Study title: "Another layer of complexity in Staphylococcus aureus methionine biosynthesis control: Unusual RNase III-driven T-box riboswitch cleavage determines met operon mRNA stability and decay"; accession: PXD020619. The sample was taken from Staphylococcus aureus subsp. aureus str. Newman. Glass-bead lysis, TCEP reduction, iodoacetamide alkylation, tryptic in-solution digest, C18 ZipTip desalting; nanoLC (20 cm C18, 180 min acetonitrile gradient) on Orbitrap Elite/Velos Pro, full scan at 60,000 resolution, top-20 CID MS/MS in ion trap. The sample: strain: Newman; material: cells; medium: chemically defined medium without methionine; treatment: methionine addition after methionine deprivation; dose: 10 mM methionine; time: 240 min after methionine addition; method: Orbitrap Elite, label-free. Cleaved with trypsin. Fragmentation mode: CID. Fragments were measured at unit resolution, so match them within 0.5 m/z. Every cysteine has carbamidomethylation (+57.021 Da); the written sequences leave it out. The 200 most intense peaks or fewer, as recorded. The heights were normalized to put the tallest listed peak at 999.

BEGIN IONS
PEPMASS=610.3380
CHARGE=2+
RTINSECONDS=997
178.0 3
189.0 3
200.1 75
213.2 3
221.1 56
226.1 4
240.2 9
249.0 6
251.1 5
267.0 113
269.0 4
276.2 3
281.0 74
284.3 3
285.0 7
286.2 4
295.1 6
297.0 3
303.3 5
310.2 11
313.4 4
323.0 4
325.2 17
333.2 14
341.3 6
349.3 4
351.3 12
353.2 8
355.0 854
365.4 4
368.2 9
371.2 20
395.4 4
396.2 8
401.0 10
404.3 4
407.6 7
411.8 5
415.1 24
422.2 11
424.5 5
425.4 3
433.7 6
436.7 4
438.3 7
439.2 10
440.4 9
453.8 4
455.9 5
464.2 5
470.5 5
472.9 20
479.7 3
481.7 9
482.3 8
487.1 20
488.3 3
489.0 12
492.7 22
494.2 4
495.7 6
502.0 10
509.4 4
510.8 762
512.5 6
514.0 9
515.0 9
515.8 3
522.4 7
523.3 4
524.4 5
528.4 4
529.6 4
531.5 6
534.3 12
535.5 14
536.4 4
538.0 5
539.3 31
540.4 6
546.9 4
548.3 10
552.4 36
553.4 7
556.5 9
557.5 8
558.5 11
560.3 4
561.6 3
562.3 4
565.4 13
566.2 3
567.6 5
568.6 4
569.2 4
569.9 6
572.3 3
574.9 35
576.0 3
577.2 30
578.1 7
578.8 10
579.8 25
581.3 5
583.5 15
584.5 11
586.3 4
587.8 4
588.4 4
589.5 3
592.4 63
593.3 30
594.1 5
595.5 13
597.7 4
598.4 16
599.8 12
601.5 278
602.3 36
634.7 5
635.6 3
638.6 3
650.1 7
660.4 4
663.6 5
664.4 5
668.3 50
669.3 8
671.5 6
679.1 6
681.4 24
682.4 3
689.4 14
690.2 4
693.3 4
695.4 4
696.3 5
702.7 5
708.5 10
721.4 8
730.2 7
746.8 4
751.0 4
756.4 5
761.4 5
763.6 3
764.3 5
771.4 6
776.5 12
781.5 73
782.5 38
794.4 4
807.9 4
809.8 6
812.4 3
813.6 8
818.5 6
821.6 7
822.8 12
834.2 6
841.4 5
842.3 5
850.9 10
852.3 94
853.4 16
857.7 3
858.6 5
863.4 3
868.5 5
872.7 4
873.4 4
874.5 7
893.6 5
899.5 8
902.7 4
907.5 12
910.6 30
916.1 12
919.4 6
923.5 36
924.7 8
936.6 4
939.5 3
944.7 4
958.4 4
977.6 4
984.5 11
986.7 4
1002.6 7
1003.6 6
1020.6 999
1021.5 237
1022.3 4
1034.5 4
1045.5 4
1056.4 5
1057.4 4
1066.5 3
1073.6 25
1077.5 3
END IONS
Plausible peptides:
1) AKPAALETQYK, probability 0.99
Modified residues: none
Chemical formula: C55H90N14O17
Precursor error: +0.5 ppm
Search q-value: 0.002
Neutral mass: 1218.661 Da
Specificity: one end was not made by the enzyme
Order taken from the database: T8-Q9
Ion assignments: 200.1 [b2], 510.8 [y9++], 539.3 [y4], 540.4 [y4 isotope], 552.4 [b6], 553.4 [b6 isotope], 574.9 [y10++], 601.5 [precursor-H2O++], 668.3 [y5], 669.3 [y5 isotope], 681.4 [b7], 682.4 [b7 isotope], 781.5 [y6], 852.3 [y7], 853.4 [y7 isotope], 910.6 [b9], 923.5 [y8], 924.7 [y8 isotope], 1020.6 [y9], 1021.5 [y9 isotope], 1073.6 [b10]